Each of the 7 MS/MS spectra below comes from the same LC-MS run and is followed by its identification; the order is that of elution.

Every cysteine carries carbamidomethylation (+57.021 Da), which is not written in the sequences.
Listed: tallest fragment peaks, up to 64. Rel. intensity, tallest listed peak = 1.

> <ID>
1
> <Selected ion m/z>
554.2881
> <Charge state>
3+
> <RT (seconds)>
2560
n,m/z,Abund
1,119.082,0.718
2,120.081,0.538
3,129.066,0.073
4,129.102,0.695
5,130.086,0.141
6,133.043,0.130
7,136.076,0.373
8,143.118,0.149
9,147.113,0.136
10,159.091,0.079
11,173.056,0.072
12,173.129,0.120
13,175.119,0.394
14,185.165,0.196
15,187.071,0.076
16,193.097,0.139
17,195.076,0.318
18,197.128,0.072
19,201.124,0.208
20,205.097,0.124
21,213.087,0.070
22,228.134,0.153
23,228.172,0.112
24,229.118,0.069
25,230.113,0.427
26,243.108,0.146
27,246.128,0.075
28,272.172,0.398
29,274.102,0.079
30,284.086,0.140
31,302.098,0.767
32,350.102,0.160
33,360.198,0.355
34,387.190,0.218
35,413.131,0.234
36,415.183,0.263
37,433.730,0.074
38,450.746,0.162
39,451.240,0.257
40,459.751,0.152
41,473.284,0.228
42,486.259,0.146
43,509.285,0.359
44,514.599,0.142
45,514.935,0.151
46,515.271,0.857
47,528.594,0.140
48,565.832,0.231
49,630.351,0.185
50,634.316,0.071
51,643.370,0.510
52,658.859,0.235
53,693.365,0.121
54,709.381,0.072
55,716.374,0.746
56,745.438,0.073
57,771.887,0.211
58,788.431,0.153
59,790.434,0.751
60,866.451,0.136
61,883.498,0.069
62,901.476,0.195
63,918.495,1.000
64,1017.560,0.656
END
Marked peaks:
120.081,imm. F
159.091,imm. W
173.056,int N[Deamidated]G
175.119,y1
187.071,int GE
213.087,b2-NH3
228.134,int VQ
230.113,b2
272.172,y2
284.086,int N[Deamidated]GE-H2O
302.098,int N[Deamidated]GE
415.183,int N[Deamidated]GEI
451.240,y7-NH3++
459.751,y7++
509.285,y8++
515.271,y4
565.832,y9++
630.351,y10++
643.370,y5
658.859,y11++
716.374,y12++
771.887,y13-NH3++
790.434,y6
901.476,y7-NH3
918.495,y7
1017.560,y8
Putative peptide: TQN[Deamidated]GEIVQFKGWPR - very strong
Matched intensity: 59%
Bond coverage: 11 of 13
Organism: Homo sapiens
Neutral mass: 1659.842 Da

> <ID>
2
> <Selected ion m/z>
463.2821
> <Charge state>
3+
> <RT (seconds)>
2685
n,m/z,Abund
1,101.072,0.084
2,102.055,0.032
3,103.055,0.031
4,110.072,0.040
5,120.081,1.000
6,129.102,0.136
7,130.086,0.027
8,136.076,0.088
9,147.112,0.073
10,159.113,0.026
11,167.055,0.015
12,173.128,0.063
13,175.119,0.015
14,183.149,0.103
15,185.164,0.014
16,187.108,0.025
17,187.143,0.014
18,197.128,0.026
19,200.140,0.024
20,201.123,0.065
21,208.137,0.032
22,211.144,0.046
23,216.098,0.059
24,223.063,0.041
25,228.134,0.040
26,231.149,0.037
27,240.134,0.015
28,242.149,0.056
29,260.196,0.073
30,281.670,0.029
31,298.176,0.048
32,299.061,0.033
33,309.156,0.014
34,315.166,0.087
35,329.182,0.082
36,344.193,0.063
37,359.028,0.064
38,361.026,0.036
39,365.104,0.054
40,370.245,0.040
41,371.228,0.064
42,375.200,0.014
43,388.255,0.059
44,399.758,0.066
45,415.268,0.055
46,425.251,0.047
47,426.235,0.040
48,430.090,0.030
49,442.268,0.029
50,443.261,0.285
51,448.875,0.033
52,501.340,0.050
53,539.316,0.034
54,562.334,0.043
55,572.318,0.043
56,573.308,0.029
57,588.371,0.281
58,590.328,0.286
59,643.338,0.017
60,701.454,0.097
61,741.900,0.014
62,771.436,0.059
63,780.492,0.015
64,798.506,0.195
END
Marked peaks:
101.072,imm. Q
120.081,imm. F
129.102,y1-H2O
130.086,y1-NH3
147.112,y1
173.128,int LS-CO
183.149,int PL-CO
200.140,int QV-CO
201.123,int LS
211.144,int PL
216.098,int SQ
228.134,int QV
242.149,int LQ
260.196,y2
298.176,int PLS
315.166,int SQV
329.182,int SLQ
344.193,b3
370.245,y3-H2O
371.228,y3-NH3
375.200,int QVF
388.255,y3
399.758,y7++
415.268,a4
425.251,b4-H2O
426.235,b4-NH3
442.268,int LSLQ
443.261,b4
501.340,y4
539.316,int PLSLQ
562.334,a5
572.318,b5-H2O
573.308,b5-NH3
588.371,y5
590.328,b5
701.454,y6
780.492,y7-H2O
798.506,y7
Putative peptide: KSQVFPLSLQLK - very strong
Matched intensity: 82%
Bond coverage: 9 of 11
Organism: Homo sapiens
Neutral mass: 1386.824 Da

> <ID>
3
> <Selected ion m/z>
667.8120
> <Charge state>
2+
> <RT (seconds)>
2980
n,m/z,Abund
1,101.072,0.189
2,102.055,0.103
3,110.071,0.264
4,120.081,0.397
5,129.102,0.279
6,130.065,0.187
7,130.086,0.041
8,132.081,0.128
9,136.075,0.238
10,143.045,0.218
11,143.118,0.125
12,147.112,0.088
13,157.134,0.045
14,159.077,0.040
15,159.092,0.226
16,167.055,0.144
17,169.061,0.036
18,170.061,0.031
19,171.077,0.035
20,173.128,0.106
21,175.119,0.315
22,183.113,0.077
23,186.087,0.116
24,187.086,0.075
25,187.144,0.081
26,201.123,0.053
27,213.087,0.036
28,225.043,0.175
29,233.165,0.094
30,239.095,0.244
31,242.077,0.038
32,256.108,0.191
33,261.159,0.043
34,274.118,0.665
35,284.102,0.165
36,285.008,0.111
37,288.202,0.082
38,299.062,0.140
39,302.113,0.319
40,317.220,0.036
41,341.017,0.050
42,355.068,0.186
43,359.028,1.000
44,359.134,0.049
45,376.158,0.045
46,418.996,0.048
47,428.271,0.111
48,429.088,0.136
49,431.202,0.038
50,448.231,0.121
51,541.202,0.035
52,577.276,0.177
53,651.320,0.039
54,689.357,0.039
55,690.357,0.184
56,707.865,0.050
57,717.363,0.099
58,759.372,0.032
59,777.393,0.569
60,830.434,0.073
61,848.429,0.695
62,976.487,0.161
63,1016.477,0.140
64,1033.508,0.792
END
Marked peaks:
101.072,imm. Q
102.055,imm. E
159.077,int AS
159.092,imm. W
173.128,int SL-CO
175.119,y1
183.113,int SL-H2O
186.087,int GQ
201.123,int SL
274.118,a2
284.102,b2-H2O
288.202,y2
302.113,b2
359.134,b3
431.202,y3-NH3
448.231,y3
541.202,b5-NH3
577.276,y4
690.357,y5
777.393,y6
848.429,y7
976.487,y8
1016.477,y9-NH3
1033.508,y9
Putative peptide: N[Deamidated]WGQASLECLR - very strong
Matched intensity: 50%
Bond coverage: 9 of 10
Organism: Homo sapiens
Neutral mass: 1333.609 Da

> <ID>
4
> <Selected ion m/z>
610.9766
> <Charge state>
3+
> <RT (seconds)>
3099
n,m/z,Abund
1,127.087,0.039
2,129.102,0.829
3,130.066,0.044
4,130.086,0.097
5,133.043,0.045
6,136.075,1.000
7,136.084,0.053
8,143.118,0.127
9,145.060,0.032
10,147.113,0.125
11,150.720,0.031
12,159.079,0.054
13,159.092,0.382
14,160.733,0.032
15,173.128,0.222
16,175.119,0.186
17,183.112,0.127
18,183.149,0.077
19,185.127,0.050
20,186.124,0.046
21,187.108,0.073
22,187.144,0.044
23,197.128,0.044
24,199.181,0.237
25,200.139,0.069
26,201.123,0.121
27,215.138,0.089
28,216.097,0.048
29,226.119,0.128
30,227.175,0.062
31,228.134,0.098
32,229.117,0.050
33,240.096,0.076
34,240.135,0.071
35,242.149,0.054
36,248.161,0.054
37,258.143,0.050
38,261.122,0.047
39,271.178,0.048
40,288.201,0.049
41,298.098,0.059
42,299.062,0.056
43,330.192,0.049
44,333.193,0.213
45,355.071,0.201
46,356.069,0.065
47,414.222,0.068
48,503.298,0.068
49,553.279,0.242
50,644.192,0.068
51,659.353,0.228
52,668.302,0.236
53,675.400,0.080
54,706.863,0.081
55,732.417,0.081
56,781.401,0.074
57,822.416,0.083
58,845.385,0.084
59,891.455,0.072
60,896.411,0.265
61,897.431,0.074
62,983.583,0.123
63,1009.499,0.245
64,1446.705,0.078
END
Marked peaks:
129.102,y1-H2O
130.086,y1-NH3
133.043,imm. C(cam)
136.075,imm. Y
147.113,y1
159.092,imm. W
333.193,y2
553.279,y4
659.353,b6
668.302,y5
822.416,b7
896.411,y7
1009.499,y8
Putative peptide: LKSACVYLDLDGYWK - very strong
Matched intensity: 50%
Bond coverage: 7 of 14
Organism: Homo sapiens
Neutral mass: 1829.908 Da

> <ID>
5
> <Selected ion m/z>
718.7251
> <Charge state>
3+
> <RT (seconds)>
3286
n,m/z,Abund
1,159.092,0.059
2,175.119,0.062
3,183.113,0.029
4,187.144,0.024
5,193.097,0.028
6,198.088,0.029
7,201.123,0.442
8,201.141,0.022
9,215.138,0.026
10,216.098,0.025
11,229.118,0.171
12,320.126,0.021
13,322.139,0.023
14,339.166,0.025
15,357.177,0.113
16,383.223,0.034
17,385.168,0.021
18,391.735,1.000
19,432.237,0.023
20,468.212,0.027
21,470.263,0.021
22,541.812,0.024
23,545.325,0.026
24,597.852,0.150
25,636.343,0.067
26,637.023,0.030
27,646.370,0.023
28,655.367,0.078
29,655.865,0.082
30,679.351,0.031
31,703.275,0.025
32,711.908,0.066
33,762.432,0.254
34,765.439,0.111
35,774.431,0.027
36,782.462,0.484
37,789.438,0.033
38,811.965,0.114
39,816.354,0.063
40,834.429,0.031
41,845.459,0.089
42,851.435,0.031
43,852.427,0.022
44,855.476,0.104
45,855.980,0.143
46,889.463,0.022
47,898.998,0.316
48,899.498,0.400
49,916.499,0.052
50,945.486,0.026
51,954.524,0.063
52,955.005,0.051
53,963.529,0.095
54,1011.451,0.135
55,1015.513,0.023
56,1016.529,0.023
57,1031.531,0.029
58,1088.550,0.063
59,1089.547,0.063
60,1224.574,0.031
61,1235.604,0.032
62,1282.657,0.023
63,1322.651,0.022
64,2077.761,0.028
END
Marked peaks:
175.119,y1
187.144,int TL-CO
198.088,int QS-H2O
201.123,a2
215.138,int TL
216.098,int QS
229.118,b2
339.166,b3-H2O
357.177,b3
383.223,y7-NH3++
391.735,y7++
597.852,y11++
655.367,y12++
655.865,y12++ isotope
711.908,y13++
762.432,y14++
765.439,y7-NH3
782.462,y7
811.965,y15++
855.476,y16++
855.980,y16++ isotope
889.463,b17-NH3++
898.998,y17++
899.498,y17++ isotope
Putative peptide: DLQSSVTLDLALDPGRLSPR isolated at M+1 - strong
Matched intensity: 73%
Bond coverage: 10 of 19
Organism: Homo sapiens
Neutral mass: 2153.153 Da (M+1 peak)
Probable second peptide in the scan: LSFGDAAQTLWAR/2 at m/z 718.37, with y3 432.237, y5 646.370, y6 774.431, y7 845.459, y8 916.499, y9 1031.531, y10 1088.550, y12 1322.651

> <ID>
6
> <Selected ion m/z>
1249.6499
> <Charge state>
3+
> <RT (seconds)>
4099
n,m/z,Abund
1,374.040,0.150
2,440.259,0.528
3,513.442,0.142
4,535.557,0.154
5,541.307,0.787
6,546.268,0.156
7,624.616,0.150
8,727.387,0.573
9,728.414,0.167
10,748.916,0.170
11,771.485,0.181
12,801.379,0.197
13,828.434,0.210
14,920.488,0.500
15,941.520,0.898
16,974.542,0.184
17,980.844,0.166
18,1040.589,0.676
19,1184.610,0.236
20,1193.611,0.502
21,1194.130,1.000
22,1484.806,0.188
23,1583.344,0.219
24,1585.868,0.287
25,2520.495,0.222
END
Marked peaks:
440.259,y4
541.307,y5
727.387,y6
828.434,y7
941.520,y8
1040.589,y9
1184.610,y21-H2O++
1193.611,y21++
1484.806,y13
1585.868,y14
Putative peptide: ATGVFTTLQPGSSIPPYNTEVTETTIVITWTPAPR isolated at M+1 - strong
Matched intensity: 57%
Bond coverage: 9 of 34
Organism: Homo sapiens
Neutral mass: 3745.928 Da (M+1 peak)

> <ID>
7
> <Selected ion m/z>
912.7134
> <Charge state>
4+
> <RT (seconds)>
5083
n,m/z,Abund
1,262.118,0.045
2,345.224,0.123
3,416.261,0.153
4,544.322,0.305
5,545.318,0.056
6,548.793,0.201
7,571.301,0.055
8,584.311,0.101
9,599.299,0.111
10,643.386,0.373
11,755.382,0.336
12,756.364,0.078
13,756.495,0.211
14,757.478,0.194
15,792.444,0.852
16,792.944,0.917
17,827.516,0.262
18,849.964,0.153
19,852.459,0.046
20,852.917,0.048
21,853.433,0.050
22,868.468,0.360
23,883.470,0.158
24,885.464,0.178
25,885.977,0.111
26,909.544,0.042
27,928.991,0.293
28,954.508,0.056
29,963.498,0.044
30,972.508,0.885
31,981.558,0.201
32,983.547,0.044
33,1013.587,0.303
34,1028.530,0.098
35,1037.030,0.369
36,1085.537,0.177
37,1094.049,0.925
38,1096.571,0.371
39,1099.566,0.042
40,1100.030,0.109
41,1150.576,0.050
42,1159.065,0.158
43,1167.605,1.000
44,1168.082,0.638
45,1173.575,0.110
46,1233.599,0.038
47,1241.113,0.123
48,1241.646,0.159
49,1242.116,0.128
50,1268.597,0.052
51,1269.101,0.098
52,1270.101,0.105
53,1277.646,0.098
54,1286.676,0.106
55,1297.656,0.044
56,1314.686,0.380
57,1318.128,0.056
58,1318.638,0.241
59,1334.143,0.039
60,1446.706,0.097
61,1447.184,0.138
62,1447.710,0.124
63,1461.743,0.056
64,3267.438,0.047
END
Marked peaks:
262.118,int FN
345.224,y3
416.261,y4
544.322,y5
548.793,b10++
571.301,a5
584.311,b11++
599.299,b5
643.386,y6
755.382,b7
792.444,y13++
792.944,y13++ isotope
827.516,y8
849.964,y14++
852.917,b15++
868.468,b8
885.464,y15++
928.991,y16++
963.498,y17-H2O++
972.508,y17++
981.558,b9
1013.587,y9
1028.530,y18-NH3++
1037.030,y18++
1085.537,y19-NH3++
1094.049,y19++
1096.571,b10
1150.576,b11-NH3
1159.065,y20-NH3++
1167.605,b11
1241.113,y21++
1268.597,b22++
1269.101,b22++ isotope
1297.656,b12-NH3
1314.686,b12
1318.128,b23++
1334.143,y23++
1446.706,b25++
1461.743,b13
Putative peptide: NVTFHGVLLDAFFNESSADWREVWALVQAGIR - very strong
Matched intensity: 77%
Bond coverage: 22 of 31
Organism: Homo sapiens
Neutral mass: 3646.824 Da

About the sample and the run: The sample analysed here came from Homo sapiens. The study asks which proteins human primary monocyte-derived macrophages secrete in extracellular vesicles during influenza A virus infection. Vesicles were isolated from macrophage culture supernatants and analysed by LC-MS/MS. The sample: material: extracellular vesicles from monocyte-derived macrophages. Protease for the digest: trypsin. Spectra were acquired by HCD fragmentation.